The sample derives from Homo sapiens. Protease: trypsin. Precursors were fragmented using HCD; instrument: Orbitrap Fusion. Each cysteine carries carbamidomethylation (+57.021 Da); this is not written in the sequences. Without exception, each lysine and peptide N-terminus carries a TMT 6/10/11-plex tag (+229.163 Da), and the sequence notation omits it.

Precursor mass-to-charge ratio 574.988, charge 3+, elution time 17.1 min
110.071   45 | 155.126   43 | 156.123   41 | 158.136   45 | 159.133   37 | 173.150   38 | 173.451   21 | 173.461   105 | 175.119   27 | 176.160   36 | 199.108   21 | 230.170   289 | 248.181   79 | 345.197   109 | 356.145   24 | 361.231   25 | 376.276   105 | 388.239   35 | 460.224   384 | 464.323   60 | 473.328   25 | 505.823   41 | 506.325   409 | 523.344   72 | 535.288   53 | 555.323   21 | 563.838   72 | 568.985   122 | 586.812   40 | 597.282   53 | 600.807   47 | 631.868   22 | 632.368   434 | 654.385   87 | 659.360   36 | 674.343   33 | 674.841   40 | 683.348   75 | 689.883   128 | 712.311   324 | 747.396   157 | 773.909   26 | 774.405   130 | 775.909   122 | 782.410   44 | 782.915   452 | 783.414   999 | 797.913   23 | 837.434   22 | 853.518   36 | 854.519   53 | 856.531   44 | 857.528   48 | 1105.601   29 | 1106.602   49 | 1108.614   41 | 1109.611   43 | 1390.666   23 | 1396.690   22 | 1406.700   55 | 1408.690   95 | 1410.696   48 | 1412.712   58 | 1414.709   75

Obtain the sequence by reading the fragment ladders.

Precursor (3+) at m/z 574.988: neutral mass 1721.942 Da.

Reading from the C-terminal end, the y series starts at water plus a proton (19.018):
y1 376.276: +357.258 = K(+229.16)
y2 523.344: +147.068 = F
y3 654.385: +131.041 = M
Interval from the last y ion to the full peptide (MH+): 1068.56 = a stretch that the mass alone does not identify

The b ladder begins at 1.007 (a proton) and is read from the N-terminus:
b1 345.197: +344.190 = D with the terminal +229.16
b2 460.224: +115.027 = D
b3 597.282: +137.058 = H
b4 712.311: +115.029 = D

From b 712.311, y 654.385 and the neutral mass: 357.26 = K(+229.16)

Calculated mass 1721.938 Da; matched peptide DDHDKMFK.

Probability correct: 0.99
Peak labels: 376.276 [y(1)] | 523.344 [y(2)] | 654.385 [y(3)] | 506.325 [y(4)++] | 563.838 [y(5)++] | 632.368 [y(6)++] | 689.883 [y(7)++] | 345.197 [b(1)] | 460.224 [b(2)] | 597.282 [b(3)] | 712.311 [b(4)] | 535.288 [b(5)++] | 600.807 [b(6)++] | 674.343 [b(7)++] | 555.323 [y(5)-NH3++] | 568.985 [precursor-H2O+++] | 110.071 [immonium H] | 230.170 [cleaved tag] | 674.841 [b(7)++ M+1]